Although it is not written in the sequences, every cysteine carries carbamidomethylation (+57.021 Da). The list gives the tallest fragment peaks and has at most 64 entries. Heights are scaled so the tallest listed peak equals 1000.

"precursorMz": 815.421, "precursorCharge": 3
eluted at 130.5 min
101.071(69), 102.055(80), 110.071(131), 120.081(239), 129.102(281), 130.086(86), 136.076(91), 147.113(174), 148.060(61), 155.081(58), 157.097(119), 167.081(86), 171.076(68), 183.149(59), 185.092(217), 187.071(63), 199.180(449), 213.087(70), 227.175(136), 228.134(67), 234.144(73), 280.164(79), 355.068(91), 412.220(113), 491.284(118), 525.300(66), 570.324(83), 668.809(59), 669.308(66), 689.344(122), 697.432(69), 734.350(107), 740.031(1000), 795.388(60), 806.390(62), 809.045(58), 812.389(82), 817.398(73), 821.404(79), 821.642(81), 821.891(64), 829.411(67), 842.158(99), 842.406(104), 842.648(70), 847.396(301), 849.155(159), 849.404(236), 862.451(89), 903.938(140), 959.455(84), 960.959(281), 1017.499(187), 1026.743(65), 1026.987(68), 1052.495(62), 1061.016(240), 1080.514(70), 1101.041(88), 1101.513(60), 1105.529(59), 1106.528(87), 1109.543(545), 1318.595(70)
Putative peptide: LIPSININSDSGENKEEIGSLSK (99%)
Modifications: none | Bond coverage: 11 of 22 | Source protein: STE20-like serine/threonine-protein kinase (SLK, Q9H2G2) | Measured neutral mass: 2443.241 Da | Specificity: one end was not made by the enzyme
Peaks accounted for: 740.031 (y21^3); 1109.543 (y21^2); 199.180 (a2); 847.396 (y16^2); 129.102 (y1-H2O); 960.959 (y18^2); 1061.016 (y20^2); 1017.499 (y19^2); 147.113 (y1); 903.938 (y17^2); 227.175 (b2); 689.344 (y13^2); 491.284 (y5); 412.220 (int PSIN); 862.451 (y8); 130.086 (y1-NH3); 102.055 (immonium E); 234.144 (y2); 525.300 (int PSINI); 1052.495 (y20-NH3^2)

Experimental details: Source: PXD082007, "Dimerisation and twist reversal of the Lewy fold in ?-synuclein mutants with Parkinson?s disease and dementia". The sample was prepared from Homo sapiens. Protease for the digest: trypsin. Precursors were fragmented using HCD.